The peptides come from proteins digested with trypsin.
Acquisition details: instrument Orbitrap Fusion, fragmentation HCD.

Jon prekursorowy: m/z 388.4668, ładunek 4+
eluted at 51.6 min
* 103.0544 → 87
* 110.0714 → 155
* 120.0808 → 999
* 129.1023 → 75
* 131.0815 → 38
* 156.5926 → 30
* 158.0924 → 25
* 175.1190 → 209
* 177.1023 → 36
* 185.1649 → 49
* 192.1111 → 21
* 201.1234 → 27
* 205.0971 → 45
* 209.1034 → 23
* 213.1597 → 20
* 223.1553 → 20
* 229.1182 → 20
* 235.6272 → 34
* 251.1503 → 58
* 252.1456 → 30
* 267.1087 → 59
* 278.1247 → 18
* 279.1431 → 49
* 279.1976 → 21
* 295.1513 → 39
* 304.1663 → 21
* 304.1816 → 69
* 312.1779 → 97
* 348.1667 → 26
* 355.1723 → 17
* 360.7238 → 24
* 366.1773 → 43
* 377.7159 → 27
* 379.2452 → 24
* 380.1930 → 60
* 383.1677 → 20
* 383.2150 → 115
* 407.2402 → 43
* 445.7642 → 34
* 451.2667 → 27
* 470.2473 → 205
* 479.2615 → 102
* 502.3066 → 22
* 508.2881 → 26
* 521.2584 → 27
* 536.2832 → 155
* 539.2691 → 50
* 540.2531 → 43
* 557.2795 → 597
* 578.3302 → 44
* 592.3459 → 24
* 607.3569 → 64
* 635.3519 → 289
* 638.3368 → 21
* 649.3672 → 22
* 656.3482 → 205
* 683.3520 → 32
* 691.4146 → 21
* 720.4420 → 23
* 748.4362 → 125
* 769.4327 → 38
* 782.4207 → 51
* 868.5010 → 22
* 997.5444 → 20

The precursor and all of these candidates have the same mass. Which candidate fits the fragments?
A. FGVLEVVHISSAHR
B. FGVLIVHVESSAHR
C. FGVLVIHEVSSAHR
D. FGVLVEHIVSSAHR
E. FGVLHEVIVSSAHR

Answer: E

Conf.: confident
Annotated peaks:
ion	m/z
imm(H)	110.0714
imm(F)	120.0808
y2 2+	156.5926
y1-NH3	158.0924
y1	175.1190
a2	177.1023
internal VL-CO	185.1649
y3 2+	192.1111
internal EV-CO	201.1234
b2	205.0971
internal AH	209.1034
internal VL	213.1597
internal LH-CO	223.1553
internal EV	229.1182
y4 2+	235.6272
internal LH	251.1503
internal HE	267.1087
y5 2+	279.1431
y2-NH3	295.1513
b3	304.1663
y2	312.1779
internal HEV-H2O	348.1667
internal HEV	366.1773
internal LHE	380.1930
internal SSAH	383.1677
y3	383.2150
internal GVLH	407.2402
y4	470.2473
internal VLHE	479.2615
y5-H2O	539.2691
y5-NH3	540.2531
y5	557.2795
y6-H2O	638.3368
y6	656.3482
b6	683.3520
y7	769.4327
b7	782.4207
y8	868.5010
y9	997.5444